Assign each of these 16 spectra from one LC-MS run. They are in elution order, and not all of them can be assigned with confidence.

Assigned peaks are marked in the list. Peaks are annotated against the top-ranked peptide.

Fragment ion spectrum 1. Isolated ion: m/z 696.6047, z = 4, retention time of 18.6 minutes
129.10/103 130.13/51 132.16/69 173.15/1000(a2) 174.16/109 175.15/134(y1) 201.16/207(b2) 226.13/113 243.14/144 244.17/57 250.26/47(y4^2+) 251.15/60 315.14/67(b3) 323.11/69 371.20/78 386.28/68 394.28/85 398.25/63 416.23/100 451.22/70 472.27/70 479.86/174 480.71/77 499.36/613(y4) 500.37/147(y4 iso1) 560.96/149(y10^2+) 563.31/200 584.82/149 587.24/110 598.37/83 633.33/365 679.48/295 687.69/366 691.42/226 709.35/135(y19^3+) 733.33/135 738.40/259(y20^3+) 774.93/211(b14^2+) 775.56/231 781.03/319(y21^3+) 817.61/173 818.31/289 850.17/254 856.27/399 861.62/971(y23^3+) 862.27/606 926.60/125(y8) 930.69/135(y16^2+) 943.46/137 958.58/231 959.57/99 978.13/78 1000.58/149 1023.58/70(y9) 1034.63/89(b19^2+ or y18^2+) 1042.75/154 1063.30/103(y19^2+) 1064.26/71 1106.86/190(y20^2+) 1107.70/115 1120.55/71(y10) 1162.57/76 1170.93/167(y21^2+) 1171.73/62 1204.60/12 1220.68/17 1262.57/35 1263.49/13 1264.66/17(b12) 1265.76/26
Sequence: SINQQSGAHVELQRNPPPNTDPNLR as its M+1 isotope, 0.80; alternatively anything else, 0.20

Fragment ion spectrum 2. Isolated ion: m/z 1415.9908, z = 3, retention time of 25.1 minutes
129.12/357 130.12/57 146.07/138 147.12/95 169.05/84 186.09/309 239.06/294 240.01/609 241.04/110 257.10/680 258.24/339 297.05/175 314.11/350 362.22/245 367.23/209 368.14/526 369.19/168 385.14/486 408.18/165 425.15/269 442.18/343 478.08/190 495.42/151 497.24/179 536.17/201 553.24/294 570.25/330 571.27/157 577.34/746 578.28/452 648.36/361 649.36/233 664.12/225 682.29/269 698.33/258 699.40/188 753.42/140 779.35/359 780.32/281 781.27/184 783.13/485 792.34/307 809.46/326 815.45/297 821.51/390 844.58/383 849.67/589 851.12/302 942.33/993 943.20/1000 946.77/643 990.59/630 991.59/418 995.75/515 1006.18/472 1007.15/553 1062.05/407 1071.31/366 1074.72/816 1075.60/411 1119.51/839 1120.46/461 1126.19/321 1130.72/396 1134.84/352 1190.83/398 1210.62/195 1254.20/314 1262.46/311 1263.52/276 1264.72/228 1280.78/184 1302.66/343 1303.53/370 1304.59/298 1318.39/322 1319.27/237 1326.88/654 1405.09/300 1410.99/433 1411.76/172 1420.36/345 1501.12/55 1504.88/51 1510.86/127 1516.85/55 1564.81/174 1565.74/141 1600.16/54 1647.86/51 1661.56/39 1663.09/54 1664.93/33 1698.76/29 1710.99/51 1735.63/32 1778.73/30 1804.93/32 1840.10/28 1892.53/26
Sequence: not identified

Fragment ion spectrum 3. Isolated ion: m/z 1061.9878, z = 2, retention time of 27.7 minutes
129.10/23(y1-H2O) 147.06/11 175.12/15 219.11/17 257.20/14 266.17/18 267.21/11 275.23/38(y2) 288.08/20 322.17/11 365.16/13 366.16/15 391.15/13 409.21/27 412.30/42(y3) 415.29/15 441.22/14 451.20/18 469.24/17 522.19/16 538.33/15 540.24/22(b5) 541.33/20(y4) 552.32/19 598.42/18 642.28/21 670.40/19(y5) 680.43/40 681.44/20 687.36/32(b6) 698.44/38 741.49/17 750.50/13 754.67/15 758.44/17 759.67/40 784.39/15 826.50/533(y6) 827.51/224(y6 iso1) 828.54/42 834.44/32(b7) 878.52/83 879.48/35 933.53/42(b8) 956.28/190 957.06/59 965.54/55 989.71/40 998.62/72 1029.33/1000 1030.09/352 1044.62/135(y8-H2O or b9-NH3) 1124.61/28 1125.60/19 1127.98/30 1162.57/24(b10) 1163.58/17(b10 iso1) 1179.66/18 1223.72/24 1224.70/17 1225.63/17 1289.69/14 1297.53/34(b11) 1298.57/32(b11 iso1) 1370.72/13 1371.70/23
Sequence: MSSYAFFVQTC(diox)REEHKK, 0.85; alternatively anything else, 0.15

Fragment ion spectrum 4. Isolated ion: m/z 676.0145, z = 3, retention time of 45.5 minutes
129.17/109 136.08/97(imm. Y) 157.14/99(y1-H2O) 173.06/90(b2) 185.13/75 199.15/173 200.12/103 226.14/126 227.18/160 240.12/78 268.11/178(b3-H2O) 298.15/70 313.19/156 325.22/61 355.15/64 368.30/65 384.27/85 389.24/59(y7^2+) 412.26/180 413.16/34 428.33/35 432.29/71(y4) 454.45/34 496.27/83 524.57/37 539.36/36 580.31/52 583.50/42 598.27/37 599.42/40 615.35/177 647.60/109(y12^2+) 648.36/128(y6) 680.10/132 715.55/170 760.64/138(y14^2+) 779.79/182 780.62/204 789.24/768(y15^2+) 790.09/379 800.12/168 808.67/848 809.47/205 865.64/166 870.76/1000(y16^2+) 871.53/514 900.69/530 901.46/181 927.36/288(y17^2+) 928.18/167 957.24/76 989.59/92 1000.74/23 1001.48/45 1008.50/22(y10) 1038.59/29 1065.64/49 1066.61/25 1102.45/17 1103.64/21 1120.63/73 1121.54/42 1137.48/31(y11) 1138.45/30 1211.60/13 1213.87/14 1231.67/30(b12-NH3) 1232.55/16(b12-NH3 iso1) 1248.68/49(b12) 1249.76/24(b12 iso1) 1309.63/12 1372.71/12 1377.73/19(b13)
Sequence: ATIYGILREGSSESEASVR as its M+1 isotope, 0.99

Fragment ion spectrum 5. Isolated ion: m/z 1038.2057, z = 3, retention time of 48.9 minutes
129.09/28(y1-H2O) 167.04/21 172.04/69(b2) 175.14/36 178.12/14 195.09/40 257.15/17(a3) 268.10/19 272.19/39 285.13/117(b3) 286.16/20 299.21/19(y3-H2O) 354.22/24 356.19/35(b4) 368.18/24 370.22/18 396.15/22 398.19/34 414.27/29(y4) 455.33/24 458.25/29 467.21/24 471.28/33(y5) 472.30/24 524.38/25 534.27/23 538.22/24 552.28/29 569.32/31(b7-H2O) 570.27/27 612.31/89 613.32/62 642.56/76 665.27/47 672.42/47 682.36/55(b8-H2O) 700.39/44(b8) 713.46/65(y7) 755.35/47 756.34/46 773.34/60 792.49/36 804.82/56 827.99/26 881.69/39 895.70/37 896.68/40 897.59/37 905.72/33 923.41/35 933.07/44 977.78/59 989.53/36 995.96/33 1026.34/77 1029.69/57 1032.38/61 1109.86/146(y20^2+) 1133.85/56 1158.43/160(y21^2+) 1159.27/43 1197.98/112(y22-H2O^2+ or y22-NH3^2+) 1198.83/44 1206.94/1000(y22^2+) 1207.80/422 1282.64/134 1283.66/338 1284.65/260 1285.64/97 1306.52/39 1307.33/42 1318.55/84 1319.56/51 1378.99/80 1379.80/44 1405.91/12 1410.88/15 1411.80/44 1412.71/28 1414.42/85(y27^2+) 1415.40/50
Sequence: NGIAGSSLPPPPIKHNMDIGTWDNKGPVAK as its M+1 isotope, 0.70; alternatively NGIAGSSLPPPPIKHN(deam)MDIGTWDNKGPVAK, 0.20
Either deamidation, or the instrument picked a heavier isotope.

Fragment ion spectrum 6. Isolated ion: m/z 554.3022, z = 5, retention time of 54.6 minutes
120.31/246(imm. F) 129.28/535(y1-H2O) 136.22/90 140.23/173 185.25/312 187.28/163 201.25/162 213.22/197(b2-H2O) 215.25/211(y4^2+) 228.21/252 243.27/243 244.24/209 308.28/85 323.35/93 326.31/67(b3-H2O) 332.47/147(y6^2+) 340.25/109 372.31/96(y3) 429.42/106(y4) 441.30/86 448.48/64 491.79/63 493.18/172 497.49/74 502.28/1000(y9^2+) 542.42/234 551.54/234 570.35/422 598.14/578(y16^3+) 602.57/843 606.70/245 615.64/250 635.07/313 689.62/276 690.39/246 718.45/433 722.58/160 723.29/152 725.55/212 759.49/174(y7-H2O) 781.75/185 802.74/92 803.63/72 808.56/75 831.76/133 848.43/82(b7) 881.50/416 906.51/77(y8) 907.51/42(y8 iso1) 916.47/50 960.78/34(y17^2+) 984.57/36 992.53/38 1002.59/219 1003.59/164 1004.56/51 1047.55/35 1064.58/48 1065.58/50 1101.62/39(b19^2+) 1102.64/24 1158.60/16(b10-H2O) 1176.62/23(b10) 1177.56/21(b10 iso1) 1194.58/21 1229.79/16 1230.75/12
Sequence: ETLEEVFEKATFIKVPQ(deam)NPHGKPK, 0.35; alternatively ETLEEVFEKATFIKVPQNPHGKPK as its M+1 isotope, 0.30; alternatively ETLEEVFEKATFIKVPQN(deam)PHGKPK, 0.25; alternatively anything else, 0.10

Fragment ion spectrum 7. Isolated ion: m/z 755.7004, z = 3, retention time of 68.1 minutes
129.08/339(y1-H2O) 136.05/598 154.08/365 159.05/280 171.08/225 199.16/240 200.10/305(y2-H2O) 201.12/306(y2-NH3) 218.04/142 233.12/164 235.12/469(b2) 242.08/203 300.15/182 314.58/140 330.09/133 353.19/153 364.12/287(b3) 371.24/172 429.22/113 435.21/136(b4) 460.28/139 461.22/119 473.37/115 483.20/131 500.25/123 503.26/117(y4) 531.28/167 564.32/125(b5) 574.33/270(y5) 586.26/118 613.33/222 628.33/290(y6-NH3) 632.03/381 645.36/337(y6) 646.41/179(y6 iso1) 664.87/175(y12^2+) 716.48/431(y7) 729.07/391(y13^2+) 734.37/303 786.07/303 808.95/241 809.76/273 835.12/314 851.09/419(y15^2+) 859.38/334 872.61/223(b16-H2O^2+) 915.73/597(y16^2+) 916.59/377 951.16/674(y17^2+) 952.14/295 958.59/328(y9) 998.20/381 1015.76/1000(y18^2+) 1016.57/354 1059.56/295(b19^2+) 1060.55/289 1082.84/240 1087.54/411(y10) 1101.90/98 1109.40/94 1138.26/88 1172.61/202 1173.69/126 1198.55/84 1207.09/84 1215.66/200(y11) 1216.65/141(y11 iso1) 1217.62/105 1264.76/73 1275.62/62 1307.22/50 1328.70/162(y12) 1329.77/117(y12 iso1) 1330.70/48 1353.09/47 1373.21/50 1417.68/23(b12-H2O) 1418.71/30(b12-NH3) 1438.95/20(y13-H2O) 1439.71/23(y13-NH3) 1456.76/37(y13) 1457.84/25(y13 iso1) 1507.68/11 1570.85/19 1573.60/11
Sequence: SM(ox)EAEMIQLQEELAAAERAK as its M+1 isotope, 0.85; alternatively anything else, 0.15

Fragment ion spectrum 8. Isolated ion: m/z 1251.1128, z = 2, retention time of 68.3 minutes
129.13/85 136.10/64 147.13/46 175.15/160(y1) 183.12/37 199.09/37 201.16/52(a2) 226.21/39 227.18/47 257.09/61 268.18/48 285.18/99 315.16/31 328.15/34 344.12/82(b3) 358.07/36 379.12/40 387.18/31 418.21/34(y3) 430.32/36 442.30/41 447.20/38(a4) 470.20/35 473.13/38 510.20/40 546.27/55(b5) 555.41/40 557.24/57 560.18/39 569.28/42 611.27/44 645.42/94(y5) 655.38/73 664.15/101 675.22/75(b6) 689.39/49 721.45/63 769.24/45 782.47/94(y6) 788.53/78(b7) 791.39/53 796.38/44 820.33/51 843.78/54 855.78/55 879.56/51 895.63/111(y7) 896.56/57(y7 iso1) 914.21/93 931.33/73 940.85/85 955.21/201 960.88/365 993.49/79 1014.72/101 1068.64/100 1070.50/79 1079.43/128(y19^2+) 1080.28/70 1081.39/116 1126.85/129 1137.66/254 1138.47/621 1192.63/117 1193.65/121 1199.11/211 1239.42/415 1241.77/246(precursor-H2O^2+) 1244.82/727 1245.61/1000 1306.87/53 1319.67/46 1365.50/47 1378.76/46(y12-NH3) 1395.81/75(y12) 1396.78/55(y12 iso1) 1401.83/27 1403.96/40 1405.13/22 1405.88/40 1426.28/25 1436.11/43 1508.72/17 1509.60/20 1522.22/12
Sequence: VEDMAELTCLNEASVLHNLKDR as its M+1 isotope, 0.98

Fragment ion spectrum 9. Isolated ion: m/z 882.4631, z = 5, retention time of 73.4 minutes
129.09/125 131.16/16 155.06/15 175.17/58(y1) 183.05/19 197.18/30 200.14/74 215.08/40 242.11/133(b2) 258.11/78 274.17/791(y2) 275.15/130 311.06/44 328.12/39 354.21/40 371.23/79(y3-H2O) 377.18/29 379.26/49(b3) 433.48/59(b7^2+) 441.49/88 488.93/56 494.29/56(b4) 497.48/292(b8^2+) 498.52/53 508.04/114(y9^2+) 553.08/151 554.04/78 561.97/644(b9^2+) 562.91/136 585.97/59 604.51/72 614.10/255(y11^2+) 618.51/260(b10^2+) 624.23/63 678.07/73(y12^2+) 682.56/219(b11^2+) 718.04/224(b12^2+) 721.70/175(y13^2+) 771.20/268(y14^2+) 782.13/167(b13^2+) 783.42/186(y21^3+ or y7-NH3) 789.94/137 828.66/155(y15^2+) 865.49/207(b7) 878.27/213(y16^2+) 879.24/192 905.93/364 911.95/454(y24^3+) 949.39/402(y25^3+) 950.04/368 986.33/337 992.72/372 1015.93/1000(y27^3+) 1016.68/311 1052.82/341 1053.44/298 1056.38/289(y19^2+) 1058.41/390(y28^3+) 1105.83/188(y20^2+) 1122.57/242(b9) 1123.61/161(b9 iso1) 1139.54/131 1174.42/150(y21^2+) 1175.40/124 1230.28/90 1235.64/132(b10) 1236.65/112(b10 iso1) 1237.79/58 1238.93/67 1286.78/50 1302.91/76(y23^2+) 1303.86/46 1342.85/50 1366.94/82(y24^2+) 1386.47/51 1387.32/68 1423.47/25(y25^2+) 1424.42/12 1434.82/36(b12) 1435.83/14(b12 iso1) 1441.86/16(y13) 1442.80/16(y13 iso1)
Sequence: KLHDEEIQELQAQIQEQHVQIDVDVSKPDLTAALRDVR as its M+1 isotope, 0.55; alternatively KLHDEEIQELQAQIQEQHVQ(deam)IDVDVSKPDLTAALRDVR, 0.05; alternatively KLHDEEIQELQAQIQEQ(deam)HVQIDVDVSKPDLTAALRDVR, 0.05; alternatively anything else, 0.35

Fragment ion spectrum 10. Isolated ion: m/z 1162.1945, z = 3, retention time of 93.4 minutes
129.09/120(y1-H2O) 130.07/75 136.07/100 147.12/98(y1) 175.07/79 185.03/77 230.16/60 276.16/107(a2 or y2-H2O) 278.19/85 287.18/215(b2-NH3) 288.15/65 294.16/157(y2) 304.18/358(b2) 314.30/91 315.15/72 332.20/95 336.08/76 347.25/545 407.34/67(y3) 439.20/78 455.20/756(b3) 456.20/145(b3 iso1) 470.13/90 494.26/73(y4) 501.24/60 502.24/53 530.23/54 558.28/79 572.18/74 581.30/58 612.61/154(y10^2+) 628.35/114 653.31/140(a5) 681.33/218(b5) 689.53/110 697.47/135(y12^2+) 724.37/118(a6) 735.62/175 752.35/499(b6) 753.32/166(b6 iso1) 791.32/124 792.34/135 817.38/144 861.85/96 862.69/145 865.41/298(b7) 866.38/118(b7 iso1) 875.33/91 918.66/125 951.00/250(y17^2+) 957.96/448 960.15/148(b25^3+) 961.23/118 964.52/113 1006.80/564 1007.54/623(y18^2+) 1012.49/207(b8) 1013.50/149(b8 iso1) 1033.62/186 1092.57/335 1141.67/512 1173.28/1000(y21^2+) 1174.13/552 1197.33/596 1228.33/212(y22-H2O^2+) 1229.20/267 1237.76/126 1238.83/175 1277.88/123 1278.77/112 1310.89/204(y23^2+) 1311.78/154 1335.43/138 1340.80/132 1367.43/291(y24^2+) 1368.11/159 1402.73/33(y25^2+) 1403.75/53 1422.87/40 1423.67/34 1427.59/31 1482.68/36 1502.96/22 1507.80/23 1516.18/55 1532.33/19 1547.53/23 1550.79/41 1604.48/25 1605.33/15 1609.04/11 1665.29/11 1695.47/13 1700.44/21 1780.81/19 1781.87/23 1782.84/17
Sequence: FRC(triox)PEALFQPSFLGMESCGIHETTFNSIM(ox)K, 0.85; alternatively anything else, 0.15

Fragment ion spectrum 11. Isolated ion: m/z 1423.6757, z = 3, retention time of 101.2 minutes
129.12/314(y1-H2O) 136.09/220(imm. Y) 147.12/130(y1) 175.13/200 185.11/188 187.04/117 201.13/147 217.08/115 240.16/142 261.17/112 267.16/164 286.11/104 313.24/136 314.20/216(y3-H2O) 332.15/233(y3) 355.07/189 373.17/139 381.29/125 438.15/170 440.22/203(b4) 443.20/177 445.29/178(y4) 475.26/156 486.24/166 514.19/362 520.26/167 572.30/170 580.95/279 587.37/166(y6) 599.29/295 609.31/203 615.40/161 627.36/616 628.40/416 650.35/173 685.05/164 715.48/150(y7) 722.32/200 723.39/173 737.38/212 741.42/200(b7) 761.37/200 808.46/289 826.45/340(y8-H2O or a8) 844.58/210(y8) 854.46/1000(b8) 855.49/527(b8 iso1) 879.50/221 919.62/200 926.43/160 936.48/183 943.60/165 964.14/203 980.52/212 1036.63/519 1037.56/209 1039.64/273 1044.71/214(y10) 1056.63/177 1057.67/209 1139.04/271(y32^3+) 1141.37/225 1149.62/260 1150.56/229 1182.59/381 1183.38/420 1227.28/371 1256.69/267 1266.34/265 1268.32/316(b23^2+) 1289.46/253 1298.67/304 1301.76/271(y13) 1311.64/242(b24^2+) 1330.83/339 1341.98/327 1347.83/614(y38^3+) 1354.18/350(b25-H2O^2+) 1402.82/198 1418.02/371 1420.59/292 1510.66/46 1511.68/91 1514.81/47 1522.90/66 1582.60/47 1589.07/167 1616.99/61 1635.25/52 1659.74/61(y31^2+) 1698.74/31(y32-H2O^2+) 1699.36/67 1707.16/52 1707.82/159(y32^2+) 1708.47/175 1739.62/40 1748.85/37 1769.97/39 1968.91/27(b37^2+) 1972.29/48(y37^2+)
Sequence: KVPDTEALPPQ(deam)DAWLYEAGDSLHSCLEGAEAEEQAALGQK as its M+1 isotope, 0.50; alternatively KVPDTEALPPQDAWLYEAGDSLHSCLEGAEAEEQAALGQK as its M+2 isotope, 0.40
Either deamidation, or the instrument picked a heavier isotope.

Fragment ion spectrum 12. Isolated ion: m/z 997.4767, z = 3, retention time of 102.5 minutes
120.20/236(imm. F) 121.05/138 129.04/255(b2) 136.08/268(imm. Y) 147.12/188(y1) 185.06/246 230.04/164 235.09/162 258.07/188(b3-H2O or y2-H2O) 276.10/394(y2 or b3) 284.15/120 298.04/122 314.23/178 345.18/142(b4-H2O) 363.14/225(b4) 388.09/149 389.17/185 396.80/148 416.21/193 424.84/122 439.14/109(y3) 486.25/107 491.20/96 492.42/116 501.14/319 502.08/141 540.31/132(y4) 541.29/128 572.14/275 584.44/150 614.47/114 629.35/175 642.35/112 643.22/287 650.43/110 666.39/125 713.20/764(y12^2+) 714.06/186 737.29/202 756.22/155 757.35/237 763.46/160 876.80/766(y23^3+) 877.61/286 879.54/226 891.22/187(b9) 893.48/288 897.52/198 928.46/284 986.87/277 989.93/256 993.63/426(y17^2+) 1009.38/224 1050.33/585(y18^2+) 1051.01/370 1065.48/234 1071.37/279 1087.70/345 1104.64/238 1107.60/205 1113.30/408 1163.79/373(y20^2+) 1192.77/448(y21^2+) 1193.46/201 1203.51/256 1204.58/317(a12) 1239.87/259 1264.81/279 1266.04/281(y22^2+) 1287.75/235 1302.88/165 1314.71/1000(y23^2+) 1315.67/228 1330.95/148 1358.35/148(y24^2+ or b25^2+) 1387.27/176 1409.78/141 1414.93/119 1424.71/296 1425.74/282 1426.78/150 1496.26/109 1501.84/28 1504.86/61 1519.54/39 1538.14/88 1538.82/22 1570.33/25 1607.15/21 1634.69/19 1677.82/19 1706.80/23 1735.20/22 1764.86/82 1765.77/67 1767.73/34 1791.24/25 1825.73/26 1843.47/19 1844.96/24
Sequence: GAFSPFGNIIDLSMDPPRN(deam)CAFVTYEK, 0.60; alternatively GAFSPFGN(deam)IIDLSMDPPRNCAFVTYEK, 0.20; alternatively anything else, 0.20
Same sequence; the site is what is uncertain.

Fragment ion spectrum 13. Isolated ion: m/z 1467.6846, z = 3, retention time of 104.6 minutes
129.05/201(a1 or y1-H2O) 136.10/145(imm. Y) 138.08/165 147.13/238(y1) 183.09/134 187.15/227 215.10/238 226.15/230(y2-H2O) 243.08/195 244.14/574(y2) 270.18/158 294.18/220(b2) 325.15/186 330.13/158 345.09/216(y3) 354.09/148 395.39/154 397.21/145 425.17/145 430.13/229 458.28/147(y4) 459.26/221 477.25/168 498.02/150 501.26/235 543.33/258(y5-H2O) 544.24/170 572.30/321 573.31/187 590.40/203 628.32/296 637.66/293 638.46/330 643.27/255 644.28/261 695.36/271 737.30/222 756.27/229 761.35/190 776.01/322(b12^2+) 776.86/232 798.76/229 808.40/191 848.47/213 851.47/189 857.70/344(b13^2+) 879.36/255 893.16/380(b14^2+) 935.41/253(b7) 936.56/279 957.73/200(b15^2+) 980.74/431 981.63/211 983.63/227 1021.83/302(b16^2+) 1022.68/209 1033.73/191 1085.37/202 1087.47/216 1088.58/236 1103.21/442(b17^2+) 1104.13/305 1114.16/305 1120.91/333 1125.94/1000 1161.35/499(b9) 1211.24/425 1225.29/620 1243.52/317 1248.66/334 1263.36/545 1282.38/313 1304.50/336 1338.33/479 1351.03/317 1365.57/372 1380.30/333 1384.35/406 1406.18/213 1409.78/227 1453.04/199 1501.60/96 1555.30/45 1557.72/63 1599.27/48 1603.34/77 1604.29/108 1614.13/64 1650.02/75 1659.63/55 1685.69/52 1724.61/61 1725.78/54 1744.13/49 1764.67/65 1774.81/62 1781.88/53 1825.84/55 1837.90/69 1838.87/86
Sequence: RHPYFYAPELLYYAEQYNEILTQCCAEADKESCLTPK as its M+1 isotope, 0.70; alternatively RHPYFYAPELLYYAEQ(deam)YNEILTQCCAEADKESCLTPK, 0.10; alternatively RHPYFYAPELLYYAEQYN(deam)EILTQCCAEADKESCLTPK, 0.05; alternatively anything else, 0.15

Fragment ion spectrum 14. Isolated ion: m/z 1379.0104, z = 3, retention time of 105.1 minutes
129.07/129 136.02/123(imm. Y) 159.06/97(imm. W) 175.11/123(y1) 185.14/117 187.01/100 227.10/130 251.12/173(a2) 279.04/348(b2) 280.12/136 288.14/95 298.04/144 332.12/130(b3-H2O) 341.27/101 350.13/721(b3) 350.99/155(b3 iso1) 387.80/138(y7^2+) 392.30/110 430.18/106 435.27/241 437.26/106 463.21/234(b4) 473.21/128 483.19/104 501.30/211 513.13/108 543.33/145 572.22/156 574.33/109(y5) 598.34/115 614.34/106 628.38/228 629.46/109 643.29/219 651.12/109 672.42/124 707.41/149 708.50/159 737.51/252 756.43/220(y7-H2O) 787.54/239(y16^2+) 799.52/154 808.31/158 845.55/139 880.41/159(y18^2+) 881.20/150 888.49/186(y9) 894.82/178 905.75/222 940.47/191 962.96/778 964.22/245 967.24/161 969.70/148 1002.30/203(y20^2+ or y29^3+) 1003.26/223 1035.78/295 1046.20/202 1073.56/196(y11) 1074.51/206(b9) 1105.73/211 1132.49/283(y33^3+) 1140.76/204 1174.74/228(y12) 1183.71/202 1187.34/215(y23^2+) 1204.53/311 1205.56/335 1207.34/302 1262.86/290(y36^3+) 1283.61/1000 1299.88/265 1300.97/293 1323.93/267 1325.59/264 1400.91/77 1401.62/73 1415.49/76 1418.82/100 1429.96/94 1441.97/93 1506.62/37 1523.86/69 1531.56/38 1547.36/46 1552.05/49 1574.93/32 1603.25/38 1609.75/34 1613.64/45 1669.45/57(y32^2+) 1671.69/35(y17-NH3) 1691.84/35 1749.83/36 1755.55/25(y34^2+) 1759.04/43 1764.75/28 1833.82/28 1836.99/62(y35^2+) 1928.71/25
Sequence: MFAIYDGFEGFAN(deam)GQIKEIGWADVGGWTGQGGSILGTKR, 0.55; alternatively MFAIYDGFEGFANGQ(deam)IKEIGWADVGGWTGQGGSILGTKR, 0.10; alternatively MFAIYDGFEGFANGQIKEIGWADVGGWTGQGGSILGTKR as its M+1 isotope, 0.10; alternatively anything else, 0.25

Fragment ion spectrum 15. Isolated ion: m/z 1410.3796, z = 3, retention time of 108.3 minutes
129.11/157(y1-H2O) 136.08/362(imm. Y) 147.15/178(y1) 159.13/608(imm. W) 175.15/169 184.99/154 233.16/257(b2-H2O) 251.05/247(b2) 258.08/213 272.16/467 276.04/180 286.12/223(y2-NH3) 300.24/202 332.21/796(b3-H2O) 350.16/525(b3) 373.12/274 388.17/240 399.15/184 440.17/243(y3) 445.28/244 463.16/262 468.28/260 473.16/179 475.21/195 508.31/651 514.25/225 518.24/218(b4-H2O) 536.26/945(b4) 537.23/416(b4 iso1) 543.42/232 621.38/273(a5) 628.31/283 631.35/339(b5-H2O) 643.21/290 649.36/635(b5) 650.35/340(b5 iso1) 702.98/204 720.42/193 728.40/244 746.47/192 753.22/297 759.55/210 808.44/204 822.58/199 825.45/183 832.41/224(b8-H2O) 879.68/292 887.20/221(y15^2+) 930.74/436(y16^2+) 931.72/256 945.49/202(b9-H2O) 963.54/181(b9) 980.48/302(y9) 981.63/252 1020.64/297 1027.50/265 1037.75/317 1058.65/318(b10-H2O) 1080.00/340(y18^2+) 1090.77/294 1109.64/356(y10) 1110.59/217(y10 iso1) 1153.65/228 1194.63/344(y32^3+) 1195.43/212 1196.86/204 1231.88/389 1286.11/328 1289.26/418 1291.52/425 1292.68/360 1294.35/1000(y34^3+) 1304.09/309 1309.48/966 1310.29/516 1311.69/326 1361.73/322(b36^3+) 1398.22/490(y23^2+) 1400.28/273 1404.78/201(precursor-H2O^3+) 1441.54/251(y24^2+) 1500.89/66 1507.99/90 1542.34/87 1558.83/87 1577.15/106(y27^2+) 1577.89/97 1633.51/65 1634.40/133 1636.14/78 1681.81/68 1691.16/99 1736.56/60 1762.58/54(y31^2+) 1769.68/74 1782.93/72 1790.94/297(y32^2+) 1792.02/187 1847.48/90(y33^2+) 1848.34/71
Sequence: YSVWIGGSILASLSTFQ(deam)QMWISKQEYDESGPSIVHRK, 0.35; alternatively YSVWIGGSILASLSTFQQ(deam)MWISKQEYDESGPSIVHRK, 0.30; alternatively YSVWIGGSILASLSTFQQMWISKQEYDESGPSIVHRK as its M+1 isotope, 0.10; alternatively YSVWIGGSILASLSTFQQMWISKQ(deam)EYDESGPSIVHRK, 0.05; alternatively anything else, 0.20

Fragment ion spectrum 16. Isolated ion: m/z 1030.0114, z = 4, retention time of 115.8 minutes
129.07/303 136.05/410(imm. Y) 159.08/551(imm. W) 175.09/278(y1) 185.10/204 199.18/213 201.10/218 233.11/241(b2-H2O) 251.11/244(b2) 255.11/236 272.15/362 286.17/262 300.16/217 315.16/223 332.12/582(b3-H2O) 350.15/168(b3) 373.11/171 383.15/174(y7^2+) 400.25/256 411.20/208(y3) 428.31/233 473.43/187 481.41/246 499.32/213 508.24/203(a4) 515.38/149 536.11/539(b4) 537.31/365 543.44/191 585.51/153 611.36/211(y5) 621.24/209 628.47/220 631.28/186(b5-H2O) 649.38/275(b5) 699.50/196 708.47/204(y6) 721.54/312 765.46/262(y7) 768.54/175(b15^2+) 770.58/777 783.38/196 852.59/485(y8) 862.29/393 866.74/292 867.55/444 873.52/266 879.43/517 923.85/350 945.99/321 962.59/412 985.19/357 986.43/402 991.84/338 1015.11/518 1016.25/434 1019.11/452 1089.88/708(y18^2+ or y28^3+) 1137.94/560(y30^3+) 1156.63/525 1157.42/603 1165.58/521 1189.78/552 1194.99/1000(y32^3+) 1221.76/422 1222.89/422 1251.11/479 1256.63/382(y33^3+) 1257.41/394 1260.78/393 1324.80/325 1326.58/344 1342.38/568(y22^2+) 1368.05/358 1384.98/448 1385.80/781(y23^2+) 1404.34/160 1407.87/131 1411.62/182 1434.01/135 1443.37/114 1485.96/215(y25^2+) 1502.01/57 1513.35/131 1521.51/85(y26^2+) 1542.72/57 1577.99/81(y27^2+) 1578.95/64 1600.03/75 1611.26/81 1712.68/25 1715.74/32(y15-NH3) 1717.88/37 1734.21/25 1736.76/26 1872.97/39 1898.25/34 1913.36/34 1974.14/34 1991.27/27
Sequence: YSVWIGGSILASLSTFQQM(ox)WISKQ(deam)EYDESGPSIVHR, 0.35; alternatively YSVWIGGSILASLSTFQQM(ox)WISKQEYDESGPSIVHR as its M+1 isotope, 0.25; alternatively anything else, 0.40
Either deamidation, or the instrument picked a heavier isotope.

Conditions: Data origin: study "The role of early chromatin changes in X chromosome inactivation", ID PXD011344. Source organism: Mus musculus. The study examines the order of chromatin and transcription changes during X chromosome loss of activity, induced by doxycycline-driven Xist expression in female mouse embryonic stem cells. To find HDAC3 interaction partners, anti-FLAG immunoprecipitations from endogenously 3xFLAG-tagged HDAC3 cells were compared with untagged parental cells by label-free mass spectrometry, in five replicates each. The protease used was trypsin. MS instrument: Orbitrap Fusion | fragmentation: HCD. Fragment tolerance: 0.5 m/z.